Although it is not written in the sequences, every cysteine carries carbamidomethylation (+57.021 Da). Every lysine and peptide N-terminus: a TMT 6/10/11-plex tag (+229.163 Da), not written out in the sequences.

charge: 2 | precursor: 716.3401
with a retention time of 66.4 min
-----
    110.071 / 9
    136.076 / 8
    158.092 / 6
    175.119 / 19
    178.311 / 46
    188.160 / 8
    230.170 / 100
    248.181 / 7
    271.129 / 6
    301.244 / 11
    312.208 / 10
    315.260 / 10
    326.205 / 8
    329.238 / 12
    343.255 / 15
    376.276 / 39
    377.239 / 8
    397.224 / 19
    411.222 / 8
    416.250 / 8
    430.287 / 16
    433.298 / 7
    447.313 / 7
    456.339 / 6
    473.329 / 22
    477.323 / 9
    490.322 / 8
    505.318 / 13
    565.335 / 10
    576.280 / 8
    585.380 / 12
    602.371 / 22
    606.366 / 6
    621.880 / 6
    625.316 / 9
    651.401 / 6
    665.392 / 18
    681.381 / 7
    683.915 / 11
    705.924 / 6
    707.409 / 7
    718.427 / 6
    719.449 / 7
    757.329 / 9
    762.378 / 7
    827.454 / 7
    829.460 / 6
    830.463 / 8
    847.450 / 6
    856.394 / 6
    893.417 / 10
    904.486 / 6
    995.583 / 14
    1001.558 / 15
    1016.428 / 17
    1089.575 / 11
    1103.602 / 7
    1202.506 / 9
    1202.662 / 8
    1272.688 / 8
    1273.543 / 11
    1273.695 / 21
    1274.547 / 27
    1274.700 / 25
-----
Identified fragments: {"y1 +R": 175.12, "y7": 757.33, "y8 +V": 856.39, "y9 +C": 1016.43, "b1 +W": 416.25, "b2 +C": 576.28, "b4 +VS": 762.38, "b5 +M": 893.42, "y1-NH3": 158.09, "Imm-Y": 136.08, "intact tag": 230.17}
Rank 1: WCVSMYGSGR, 0.90
PTMs: only the fixed ones
Error: +1.3 ppm
Matched intensity: 24%
Cleavages seen: 6 of 9
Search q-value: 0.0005
Measured neutral mass: 1430.666 Da
Residues whose order the peaks leave open: Y6-G9

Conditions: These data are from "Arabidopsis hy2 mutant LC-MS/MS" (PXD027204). Origin (species): Arabidopsis thaliana. Conditions of this sample: strain: Col-4; material: seedlings; genotype: wild type; medium: half-strength Murashige and Skoog, 1% sucrose, agar; fraction: 5. Proteolytic enzyme: trypsin. The fragmentation method was HCD, and the measurements were made on Orbitrap Fusion Lumos.